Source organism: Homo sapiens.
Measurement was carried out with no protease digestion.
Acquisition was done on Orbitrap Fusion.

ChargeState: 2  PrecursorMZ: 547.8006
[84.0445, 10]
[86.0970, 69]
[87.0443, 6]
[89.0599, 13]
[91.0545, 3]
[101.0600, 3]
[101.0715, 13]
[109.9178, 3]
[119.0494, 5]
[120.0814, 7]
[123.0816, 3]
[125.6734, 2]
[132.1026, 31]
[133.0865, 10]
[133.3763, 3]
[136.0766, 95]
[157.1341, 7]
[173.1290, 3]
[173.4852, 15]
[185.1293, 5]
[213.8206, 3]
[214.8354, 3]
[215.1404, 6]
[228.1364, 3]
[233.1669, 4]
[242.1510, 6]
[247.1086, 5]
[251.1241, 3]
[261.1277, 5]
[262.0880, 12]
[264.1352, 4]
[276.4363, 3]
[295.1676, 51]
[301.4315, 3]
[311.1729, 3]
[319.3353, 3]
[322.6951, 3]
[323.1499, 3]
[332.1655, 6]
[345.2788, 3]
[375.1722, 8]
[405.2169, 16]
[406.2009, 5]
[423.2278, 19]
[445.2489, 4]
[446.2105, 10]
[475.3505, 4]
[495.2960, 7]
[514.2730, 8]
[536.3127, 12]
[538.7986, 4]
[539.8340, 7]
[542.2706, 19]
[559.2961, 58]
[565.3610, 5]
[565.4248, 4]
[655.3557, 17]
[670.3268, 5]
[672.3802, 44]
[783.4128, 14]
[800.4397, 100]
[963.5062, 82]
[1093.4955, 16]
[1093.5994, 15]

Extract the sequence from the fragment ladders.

Precursor m/z 547.8006, charge 2+, neutral mass 1093.587 Da.

With water plus a proton (19.018) as the starting point, the y ladder from the C-terminus reads:
y1 132.1026: +113.0848 = L/I
y2 295.1676: +163.0650 = Y
y3 423.2278: +128.0602 = Q
y4 536.3127: +113.0849 = L/I
Subtracting the last y ion from MH+: 558.28 = a gap (residues unknown)

We read the b series from the N-terminus, starting from a proton (1.007):
b2 185.1293: +184.1220 = a gap (could be A + L/I, in either order)
b3 332.1655: +147.0362 = M(+15.99)
b4 446.2105: +114.0450 = N
b5 559.2961: +113.0856 = L/I
b6 672.3802: +113.0841 = L/I
b7 800.4397: +128.0595 = Q
b8 963.5062: +163.0665 = Y
MH+ - H2O - last b ion: 113.08 = L/I

Partial sequence: [184.1220 Da]M[Oxidation]NLLQYL. Each L may be isoleucine.

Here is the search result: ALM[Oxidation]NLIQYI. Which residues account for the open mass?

- AL: calculated 184.121, observed 184.1220
Peptide mass: 1093.584 Da (calculated).

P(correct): 0.85
Not ruled out: SLMNILQYL, probability 0.10
Labelled peaks, assuming the first:
132.1026 y1
295.1676 y2
423.2278 y3
536.3127 y4
185.1293 b2
332.1655 b3
446.2105 b4
559.2961 b5
672.3802 b6
800.4397 b7
963.5062 b8
405.2169 y3-H2O
406.2009 y3-NH3
495.2960 b5-CH4SO
542.2706 b5-NH3
655.3557 b6-NH3
783.4128 b7-NH3
157.1341 a2
538.7986 precursor-H2O++
228.1364 int NL
242.1510 int IQ
261.1277 int LM[Oxidation]
262.0880 int M[Oxidation]N
375.1722 int LM[Oxidation]N
84.0445 imm Q-NH3
86.0970 imm L/I
101.0715 imm Q
136.0766 imm Y